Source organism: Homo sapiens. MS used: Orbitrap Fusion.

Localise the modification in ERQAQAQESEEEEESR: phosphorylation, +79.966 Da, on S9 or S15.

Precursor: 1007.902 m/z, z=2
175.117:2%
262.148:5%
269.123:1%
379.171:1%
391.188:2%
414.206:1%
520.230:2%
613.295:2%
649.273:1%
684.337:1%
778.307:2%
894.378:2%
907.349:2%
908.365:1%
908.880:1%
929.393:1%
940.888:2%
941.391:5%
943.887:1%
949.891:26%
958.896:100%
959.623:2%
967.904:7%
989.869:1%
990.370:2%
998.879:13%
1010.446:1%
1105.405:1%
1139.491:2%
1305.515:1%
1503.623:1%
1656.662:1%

So it is S9: ERQAQAQES[Phospho]EEEEESR. Looking at y2 at 262.148, y3 at 391.188 and y4 at 520.230, the match is with S9, not with S15.

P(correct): 99%
Peak assignments: y1 at 175.117; y2 at 262.148; b2-NH3 at 269.123; y3 at 391.188; b3 at 414.206; y4 at 520.230; b5 at 613.295; y5 at 649.273; b6 at 684.337; y6 at 778.307; y15-H3PO4++ at 894.378; y7 at 907.349; y7 13C at 908.365; precursor-H3PO4++ at 958.896; precursor-H2O++ at 998.879; b9-H3PO4 at 1010.446; y9-H3PO4 at 1105.405; b10-H3PO4 at 1139.491; y13-H3PO4 at 1503.623